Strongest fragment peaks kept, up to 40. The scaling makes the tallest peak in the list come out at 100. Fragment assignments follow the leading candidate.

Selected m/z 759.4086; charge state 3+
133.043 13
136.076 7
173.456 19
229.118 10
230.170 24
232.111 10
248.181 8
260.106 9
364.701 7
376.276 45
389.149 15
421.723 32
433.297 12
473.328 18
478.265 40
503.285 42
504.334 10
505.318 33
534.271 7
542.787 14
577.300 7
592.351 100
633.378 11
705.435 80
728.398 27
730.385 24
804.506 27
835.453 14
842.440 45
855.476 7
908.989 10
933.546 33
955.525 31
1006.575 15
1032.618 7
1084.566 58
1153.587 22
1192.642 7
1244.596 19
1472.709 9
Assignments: 592.351 [y3], 705.435 [y4], 1084.566 [b7], 842.440 [b5], 376.276 [y1], 503.285 [b2], 933.546 [y6], 505.318 [y2], 955.525 [b6], 804.506 [y5], 728.398 [b4], 230.170 [whole tag], 1244.596 [b8], 389.149 [int EC(cam)V], 133.043 [immonium C(cam)], 229.118 [int VE], 232.111 [int C(cam)V-CO], 1472.709 [b10], 260.106 [int C(cam)V], 1032.618 [y7], 1192.642 [y8]
Candidate sequences:
  (tmt)-LC(cam)PQNLEC(cam)VEVISEK(tmt), probability 0.99
PTMs: a TMT 6/10/11-plex tag on the N-terminus, carbamidomethylation on C2, carbamidomethylation on C8 and a TMT 6/10/11-plex tag on K15
Formula: C92[13C]8H168N22[15N]2O31S2
Calculated monoisotopic mass: 2275.1958 Da
Precursor mass error: +3.6 ppm
Backbone bonds with an ion: 12 of 14
Taxon: Homo sapiens
Order not shown by the fragments: L1-C2, P3-Q4

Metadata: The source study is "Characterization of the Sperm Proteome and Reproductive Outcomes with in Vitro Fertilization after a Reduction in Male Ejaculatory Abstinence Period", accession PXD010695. Derived from Homo sapiens. Sample conditions: material: sperm from semen; clinical group: normal. Proteins were digested with trypsin. MS instrument: Orbitrap Fusion | fragmentation: HCD.